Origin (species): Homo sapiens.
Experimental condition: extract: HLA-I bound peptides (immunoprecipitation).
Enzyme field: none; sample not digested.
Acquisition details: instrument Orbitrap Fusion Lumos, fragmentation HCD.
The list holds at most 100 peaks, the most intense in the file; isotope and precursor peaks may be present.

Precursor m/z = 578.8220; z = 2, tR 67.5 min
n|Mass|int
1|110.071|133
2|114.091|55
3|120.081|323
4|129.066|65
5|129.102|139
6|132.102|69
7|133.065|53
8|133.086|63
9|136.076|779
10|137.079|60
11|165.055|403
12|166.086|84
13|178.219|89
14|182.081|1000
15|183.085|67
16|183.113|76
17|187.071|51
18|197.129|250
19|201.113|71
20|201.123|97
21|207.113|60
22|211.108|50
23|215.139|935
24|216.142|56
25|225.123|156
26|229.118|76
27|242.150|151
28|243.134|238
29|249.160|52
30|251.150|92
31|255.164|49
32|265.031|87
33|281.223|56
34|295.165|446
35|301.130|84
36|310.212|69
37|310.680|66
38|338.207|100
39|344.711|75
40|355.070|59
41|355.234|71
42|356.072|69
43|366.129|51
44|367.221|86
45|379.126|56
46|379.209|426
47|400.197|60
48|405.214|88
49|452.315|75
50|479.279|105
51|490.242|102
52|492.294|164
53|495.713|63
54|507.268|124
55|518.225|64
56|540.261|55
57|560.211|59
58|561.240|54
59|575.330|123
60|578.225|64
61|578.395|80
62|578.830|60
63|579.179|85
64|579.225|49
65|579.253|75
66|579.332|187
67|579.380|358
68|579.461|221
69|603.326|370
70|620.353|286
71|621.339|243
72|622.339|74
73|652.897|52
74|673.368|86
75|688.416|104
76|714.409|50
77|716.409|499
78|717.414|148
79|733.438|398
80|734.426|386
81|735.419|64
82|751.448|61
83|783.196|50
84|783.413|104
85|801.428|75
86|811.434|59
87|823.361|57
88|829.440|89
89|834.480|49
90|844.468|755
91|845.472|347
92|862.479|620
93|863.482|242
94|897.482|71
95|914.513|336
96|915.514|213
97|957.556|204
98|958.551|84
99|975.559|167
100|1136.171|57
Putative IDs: {"EIIQHIQLY": "99%"}
PTMs: none | Molecular formula: C54H85N13O15 | Precursor error: +0.6 ppm | Intensity explained: 62% | Protein: Protein FAM135B (FAM135B, Q49AJ0) | Organism: Homo sapiens | Measured neutral mass: 1155.629 Da | Order taken from the database: E1-I2
Peaks accounted for: 110.07 (H immonium) | 136.08 (Y immonium) | 137.08 (Y immonium M+1) | 182.08 (y1+) | 183.09 (y1+ M+1) | 215.14 (a2+) | 216.14 (a2+ M+1) | 225.12 (b2-H2O+) | 242.15 (IQ internal) | 243.13 (b2+) | 251.15 (HI internal) | 295.17 (y2+) | 338.21 (b3-H2O+) | 355.23 (IIQ internal) | 379.21 (IQH internal) | 405.21 (y3-H2O+) | 479.28 (b8-H2O++) | 492.29 (IIQH internal) | 507.27 (QHIQ internal) | 603.33 (b5-H2O+) | 621.34 (b5+) | 622.34 (b5+ M+1) | 673.37 (y5+) | 716.41 (b6-H2O+) | 717.41 (b6-H2O+ M+1) | 734.43 (b6+) | 801.43 (y6+) | 834.48 (a7+) | 844.47 (b7-H2O+) | 845.47 (b7-H2O+ M+1) | 862.48 (b7+) | 863.48 (b7+ M+1) | 897.48 (y7-NH3+) | 914.51 (y7+) | 915.51 (y7+ M+1) | 957.56 (b8-H2O+) | 958.55 (b8-H2O+ M+1) | 975.56 (b8+)